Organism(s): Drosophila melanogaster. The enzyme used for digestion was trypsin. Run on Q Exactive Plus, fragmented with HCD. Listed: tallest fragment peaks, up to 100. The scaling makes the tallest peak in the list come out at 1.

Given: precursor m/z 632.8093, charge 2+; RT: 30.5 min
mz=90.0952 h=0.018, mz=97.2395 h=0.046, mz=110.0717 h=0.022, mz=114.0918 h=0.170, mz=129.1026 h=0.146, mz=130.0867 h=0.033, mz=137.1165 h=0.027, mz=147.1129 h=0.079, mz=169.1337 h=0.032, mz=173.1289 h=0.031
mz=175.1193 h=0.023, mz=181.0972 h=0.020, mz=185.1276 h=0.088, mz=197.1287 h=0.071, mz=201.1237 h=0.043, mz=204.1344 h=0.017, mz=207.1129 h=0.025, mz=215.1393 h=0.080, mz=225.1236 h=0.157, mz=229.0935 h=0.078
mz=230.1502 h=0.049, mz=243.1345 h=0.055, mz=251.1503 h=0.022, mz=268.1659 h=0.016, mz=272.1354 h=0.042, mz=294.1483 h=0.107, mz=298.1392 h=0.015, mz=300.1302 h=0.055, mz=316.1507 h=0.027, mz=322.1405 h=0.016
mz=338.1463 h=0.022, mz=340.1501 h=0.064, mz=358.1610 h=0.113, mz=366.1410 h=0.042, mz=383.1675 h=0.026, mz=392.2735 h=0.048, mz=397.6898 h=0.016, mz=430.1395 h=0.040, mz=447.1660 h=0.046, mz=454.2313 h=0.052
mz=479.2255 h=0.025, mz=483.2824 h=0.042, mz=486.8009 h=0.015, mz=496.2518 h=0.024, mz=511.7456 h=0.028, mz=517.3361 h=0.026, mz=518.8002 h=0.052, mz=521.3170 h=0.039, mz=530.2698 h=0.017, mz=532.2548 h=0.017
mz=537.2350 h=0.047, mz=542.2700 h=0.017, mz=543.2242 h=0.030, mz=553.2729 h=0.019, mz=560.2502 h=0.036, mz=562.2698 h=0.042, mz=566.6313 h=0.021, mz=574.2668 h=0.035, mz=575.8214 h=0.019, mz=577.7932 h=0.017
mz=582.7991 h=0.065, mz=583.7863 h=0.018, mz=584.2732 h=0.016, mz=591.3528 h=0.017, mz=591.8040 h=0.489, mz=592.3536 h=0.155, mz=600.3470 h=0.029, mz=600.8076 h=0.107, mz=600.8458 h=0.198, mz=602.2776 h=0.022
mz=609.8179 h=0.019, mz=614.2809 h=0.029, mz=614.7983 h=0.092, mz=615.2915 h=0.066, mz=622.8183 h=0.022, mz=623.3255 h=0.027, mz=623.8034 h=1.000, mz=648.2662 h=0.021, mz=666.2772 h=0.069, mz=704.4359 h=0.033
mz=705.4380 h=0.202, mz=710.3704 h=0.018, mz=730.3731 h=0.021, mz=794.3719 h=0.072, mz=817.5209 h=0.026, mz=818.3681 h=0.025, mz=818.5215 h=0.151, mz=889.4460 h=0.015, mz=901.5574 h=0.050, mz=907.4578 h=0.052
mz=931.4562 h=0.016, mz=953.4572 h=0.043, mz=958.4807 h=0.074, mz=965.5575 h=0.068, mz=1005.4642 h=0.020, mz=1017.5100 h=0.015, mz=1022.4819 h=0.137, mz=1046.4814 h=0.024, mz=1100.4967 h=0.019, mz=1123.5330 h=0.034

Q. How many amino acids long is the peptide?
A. The peptide has 10 residues.

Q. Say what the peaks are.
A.
- y1 +K, 147.11
- y2 +M(+15.99), 294.15
- y4 +NE, 537.24
- y5 +E, 666.28
- y6 +K, 794.37
- y6++, 397.69
- y7 +L, 907.46
- y7++, 454.23
- y8 +D, 1022.48
- y8++, 511.75
- y9 +T, 1123.53
- y9++, 562.27
- b2 +(+42.01)-VT, 243.13
- b3 +D, 358.16
- y1-H2O, 129.10
- y1-NH3, 130.09
- y2-CH4SO, 230.15
- y5-CH4SO, 602.28
- y5-H2O, 648.27
- y6-CH4SO, 730.37
- y7-H2O, 889.45
- y8-CH4SO, 958.48
- y8-NH3, 1005.46
- y9-CH4SO++, 530.27
- b2-H2O, 225.12
- b3-H2O, 340.15
- b6-H2O, 710.37
- b8-H2O, 953.46
- b9-H2O, 1100.50
- a1, 114.09
- a2, 215.14
- parent-CH4SO++, 600.81
- parent-H2O++, 623.80

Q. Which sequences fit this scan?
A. (+42.01)-VTDLKENEM(+15.99)K (confidence 85%) or another sequence or form (confidence 15%)

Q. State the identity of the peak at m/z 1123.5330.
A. That's y9 at m/z 1123.5330, in other words the last 9 residues (TDLKENEMK), charge 1+.

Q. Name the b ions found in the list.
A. b2 and b3.

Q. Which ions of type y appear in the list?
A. y1, y2, y4, y5, y6, y7, y8 and y9.

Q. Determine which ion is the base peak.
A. The signal at m/z 623.8034 corresponds to parent-H2O++, namely the whole peptide after loss of water.